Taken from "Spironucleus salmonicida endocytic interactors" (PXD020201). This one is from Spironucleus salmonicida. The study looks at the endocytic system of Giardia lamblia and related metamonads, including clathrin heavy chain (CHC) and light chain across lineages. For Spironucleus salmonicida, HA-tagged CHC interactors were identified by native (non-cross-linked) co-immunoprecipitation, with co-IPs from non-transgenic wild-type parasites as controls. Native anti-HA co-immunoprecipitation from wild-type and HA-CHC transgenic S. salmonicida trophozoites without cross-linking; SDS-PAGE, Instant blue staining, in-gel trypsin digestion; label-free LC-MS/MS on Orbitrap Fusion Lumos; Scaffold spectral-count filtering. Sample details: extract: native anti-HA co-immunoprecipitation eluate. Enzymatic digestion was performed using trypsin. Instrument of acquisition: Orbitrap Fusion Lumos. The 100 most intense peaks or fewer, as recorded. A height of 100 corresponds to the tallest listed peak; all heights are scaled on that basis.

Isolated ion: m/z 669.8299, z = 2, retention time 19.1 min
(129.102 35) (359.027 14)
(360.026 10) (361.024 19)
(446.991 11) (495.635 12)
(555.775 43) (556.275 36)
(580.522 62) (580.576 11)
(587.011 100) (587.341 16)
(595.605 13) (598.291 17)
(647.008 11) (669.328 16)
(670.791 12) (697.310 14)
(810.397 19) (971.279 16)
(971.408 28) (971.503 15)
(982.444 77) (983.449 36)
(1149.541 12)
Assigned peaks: 129.102 y1-H2O, 555.775 y10^2+, 556.275 y10^2+ M+1, 697.310 y6, 810.397 y7, 982.444 y9, 983.449 y9 M+1
Proposed peptide: DIKGDLSGNYEK
Reliability: 90%
Calculated mass: 1337.6463 Da
Intensity explained: 40%
Bonds covered: 4 of 11
Observed mass: 1337.645 Da
Residues whose order the peaks leave open: D1-I2, G4-D5, S7-K12